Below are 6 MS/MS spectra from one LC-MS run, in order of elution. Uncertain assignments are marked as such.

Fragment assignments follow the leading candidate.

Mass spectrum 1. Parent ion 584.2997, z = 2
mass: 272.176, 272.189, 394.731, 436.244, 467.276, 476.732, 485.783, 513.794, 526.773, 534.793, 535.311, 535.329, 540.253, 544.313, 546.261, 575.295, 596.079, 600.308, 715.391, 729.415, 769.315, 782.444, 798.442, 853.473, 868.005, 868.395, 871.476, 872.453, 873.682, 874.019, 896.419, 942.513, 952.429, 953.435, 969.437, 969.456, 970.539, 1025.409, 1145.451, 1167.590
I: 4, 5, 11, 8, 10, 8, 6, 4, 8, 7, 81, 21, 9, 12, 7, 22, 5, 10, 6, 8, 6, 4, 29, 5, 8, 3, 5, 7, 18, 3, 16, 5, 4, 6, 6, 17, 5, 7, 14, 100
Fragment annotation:
y2	272.18
y7	868.40
y8	969.46
b7	729.42
b8	896.42
y8-H3PO4	871.48
y8-NH3	952.43
y8-H3PO4^2+	436.24
y9-H3PO4	970.54
y9-H3PO4^2+	485.78
b8-H3PO4	798.44
precursor-H3PO4^2+	535.31
precursor-H2O^2+	575.30
Proposed sequence: VVTVSSRS[Phospho]PR (probable, 90%)
Modified residues: phosphorylation on S8 | Elemental formula: C45H83N16O18P | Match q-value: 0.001

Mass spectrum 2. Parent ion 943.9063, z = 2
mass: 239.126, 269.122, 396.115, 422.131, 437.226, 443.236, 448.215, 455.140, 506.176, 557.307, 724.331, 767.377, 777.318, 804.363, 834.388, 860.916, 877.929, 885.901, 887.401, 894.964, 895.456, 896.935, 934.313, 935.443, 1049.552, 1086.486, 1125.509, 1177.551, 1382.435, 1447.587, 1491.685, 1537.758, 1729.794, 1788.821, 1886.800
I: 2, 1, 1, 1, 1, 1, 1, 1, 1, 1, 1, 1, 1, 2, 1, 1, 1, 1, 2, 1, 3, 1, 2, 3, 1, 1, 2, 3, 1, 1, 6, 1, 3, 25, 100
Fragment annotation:
y9	1177.55
y13	1491.69
b3	396.12
precursor	1886.80
Proposed sequence: S[Phospho]LDGASVNENHEIYMK (uncertain, 60%)

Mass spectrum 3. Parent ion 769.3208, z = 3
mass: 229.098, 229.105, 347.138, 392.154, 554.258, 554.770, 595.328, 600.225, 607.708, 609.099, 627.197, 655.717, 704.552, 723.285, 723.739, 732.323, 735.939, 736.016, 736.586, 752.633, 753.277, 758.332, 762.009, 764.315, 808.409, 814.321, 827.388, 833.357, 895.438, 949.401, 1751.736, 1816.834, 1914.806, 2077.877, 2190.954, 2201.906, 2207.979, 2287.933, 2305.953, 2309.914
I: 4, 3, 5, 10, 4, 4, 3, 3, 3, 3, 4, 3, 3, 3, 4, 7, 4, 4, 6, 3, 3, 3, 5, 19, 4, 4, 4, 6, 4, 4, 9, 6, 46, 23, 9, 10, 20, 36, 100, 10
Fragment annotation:
y6	808.41
y7	895.44
y9^2+	554.26
y14	1751.74
y15	1914.81
y16	2077.88
b3	392.15
b9^2+	600.23
y14-H3PO4^2+	827.39
y15-H3PO4	1816.83
y15-NH3^2+	949.40
precursor	2305.95
Proposed sequence: NNYYSSRFS[Phospho]PDSQYIDNR (favoured, 70%); or NNYYS[Phospho]SRFSPDSQYIDNR (outside chance, 10%); or NNYYSS[Phospho]RFSPDSQYIDNR (outside chance, 10%)

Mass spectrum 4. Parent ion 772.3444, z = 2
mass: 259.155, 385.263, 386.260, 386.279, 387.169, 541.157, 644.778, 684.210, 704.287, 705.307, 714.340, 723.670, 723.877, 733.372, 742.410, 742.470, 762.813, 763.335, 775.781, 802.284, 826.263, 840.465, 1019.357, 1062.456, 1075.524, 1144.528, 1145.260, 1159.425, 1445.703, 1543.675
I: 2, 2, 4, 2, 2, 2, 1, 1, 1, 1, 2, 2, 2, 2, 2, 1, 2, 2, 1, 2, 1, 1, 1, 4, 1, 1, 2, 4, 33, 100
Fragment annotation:
y3	385.26
y6	742.41
b6	802.28
b9	1159.43
b6-H3PO4	704.29
precursor-H2O^2+	763.34
precursor	1543.68
Proposed sequence: RFSS[Phospho]EDLEDPLR (outside chance, 30%); or RFS[Phospho]SEDLEDPLR (outside chance, 25%)

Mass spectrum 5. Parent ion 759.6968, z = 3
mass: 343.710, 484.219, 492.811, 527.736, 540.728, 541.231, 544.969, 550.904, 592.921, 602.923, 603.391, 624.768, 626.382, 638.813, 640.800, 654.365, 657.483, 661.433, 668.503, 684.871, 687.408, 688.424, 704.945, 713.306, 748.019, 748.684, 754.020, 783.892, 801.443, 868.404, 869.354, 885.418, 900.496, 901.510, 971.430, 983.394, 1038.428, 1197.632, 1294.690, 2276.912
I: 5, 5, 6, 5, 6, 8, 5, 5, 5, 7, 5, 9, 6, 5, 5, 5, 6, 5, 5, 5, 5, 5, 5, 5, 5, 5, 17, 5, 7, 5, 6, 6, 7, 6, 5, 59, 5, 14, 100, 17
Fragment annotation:
y6^2+	343.71
y7	801.44
y8	900.50
y11	1197.63
y12	1294.69
b8	869.35
b9	983.39
b10^2+	540.73
b12^2+	624.77
b9-H3PO4	885.42
precursor-NH3^3+	754.02
b10^2+ M+1	541.23
Proposed sequence: RVNSAS[Phospho]SSNPPAEVDPDTILK (outside chance, 35%); or RVNSASS[Phospho]SNPPAEVDPDTILK (outside chance, 25%); or RVNS[Phospho]ASSSNPPAEVDPDTILK (outside chance, 25%); or RVNSASSS[Phospho]NPPAEVDPDTILK (outside chance, 5%)

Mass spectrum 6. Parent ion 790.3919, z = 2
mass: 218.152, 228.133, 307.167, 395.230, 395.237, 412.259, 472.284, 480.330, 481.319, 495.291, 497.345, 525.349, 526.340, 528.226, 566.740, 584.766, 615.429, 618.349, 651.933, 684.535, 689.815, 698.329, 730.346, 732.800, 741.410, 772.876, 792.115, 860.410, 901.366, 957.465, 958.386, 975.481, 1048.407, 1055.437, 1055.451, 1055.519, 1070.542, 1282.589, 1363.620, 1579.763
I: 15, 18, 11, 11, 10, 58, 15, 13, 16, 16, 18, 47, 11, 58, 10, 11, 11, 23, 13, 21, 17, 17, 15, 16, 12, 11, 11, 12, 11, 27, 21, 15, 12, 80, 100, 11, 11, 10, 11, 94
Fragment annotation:
y2	218.15
y8	901.37
y9	958.39
y10	1055.44
y10^2+	528.23
y11^2+	584.77
y12	1282.59
y13^2+	698.33
b4	412.26
b5	525.35
y9-H3PO4	860.41
y10-H3PO4	957.47
y11-H3PO4	1070.54
y13-NH3^2+	689.82
b4-NH3	395.23
a5	497.35
precursor-H3PO4^2+	741.41
int. LN	228.13
Proposed sequence: ALLNLPGTQTS[Phospho]GEAK (uncertain, 60%); or ALLNLPGTQT[Phospho]SGEAK (outside chance, 30%); or ALLNLPGT[Phospho]QTSGEAK (outside chance, 5%)

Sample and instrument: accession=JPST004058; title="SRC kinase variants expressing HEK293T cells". The sample material stems from Homo sapiens. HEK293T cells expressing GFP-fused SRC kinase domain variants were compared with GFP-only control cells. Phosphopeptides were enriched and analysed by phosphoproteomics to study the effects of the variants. Conditions of this sample: strain: HEK293T; material: cell lysate; extract: TiO2 phosphopeptide enrichment; genotype: GFP only (control). Digestion was done with trypsin.